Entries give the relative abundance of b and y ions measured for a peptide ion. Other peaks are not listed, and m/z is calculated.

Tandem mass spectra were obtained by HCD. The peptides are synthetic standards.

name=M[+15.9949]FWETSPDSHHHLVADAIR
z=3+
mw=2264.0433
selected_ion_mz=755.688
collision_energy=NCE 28
m/e,I(rel),ion
175.119,9,y1
295.111,45,b2
359.240,16,y3
447.761,7,y8++
481.190,43,b3
516.291,9,y9++
545.304,7,y5
610.233,14,b4
628.336,20,y11++
644.373,14,y6
734.376,89,y13++
757.457,14,y7
777.892,52,y14++
828.416,89,y15++
892.937,84,y16++
894.516,20,y8
896.399,2,b15++
985.977,100,y17++
1031.574,7,y9
1059.511,11,y18++
$$$$

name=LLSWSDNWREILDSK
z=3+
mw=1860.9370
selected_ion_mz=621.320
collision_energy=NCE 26
m/e,I(rel),ion
147.113,1,y1
227.175,14,b2
234.145,11,y2
314.207,3,b3
349.172,1,y3
580.807,2,y9++
638.320,2,y10++
681.836,13,y11++
774.876,13,y12++
818.392,100,y13++
874.934,11,y14++
$$$$

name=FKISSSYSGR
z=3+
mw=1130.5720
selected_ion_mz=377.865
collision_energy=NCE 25
m/e,I(rel),ion
160.090,3,y3++
175.119,7,y1
232.140,16,y2
241.622,8,y4++
276.171,5,b2
285.138,1,y5++
319.172,100,y3
325.679,1,b6++
389.255,2,b3
476.287,3,b4
482.236,41,y4
492.759,4,y9++
563.319,4,b5
569.268,11,y5
650.351,13,b6
656.300,2,y6
743.332,3,y7
$$$$

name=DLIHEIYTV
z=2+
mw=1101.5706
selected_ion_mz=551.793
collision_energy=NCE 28
m/e,I(rel),ion
110.071,4,immonium H
118.086,42,y1
219.134,71,y2
229.118,11,b2
342.202,2,b3
381.195,2,y6++
382.197,5,y3
442.729,2,b7++
479.261,18,b4
493.253,12,b8++
608.304,65,b5
721.388,100,b6
761.383,2,y6
874.467,2,y7
884.451,67,b7
985.499,18,b8
$$$$

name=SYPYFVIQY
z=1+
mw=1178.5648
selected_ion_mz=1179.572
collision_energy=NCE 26
m/e,I(rel),ion
251.103,4,b2
310.140,25,y2
348.155,12,b3
423.224,20,y3
511.219,18,b4
522.292,10,y4
658.287,59,b5
669.361,18,y5
757.356,100,b6
870.440,37,b7
929.477,88,y7
998.498,18,b8
$$$$

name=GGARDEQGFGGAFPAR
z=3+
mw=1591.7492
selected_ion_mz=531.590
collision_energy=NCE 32
m/e,I(rel),ion
115.050,3,b2
172.108,6,y3++
175.119,12,y1
186.087,7,b3
245.642,9,y4++
246.156,2,y2
293.633,3,b6++
342.188,3,b4
343.209,58,y3
357.662,3,b7++
386.173,5,b8++
411.716,1,y8++
457.215,7,b5
488.218,1,b10++
490.277,37,y4
516.728,1,b11++
561.314,15,y5
586.258,11,b6
618.336,33,y6
675.357,100,y7
714.317,12,b7
771.338,41,b8
822.426,6,y8
879.447,8,y9
918.406,6,b9
975.428,3,b10
1032.449,2,b11
1103.486,3,b12
$$$$

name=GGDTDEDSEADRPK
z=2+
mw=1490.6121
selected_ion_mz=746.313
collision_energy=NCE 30
m/e,I(rel),ion
230.077,22,b3
244.166,27,y2
331.125,25,b4
400.267,53,y3
446.152,21,b5
515.294,19,y4
523.741,16,y9++
581.255,12,y10++
586.331,45,y5
631.778,100,y11++
689.292,20,y12++
690.221,19,b7
715.373,31,y6
802.405,88,y7
917.432,77,y8
1046.475,63,y9
1161.502,62,y10
1248.461,24,b12
$$$$

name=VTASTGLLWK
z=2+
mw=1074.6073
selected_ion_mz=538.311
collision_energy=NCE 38
m/e,I(rel),ion
147.113,43,y1
201.123,48,b2
272.160,20,b3
333.192,100,y2
359.193,21,b4
446.276,49,y3
559.360,11,y4
616.382,34,y5
717.429,24,y6
804.461,49,y7
875.499,47,y8
976.546,27,y9
$$$$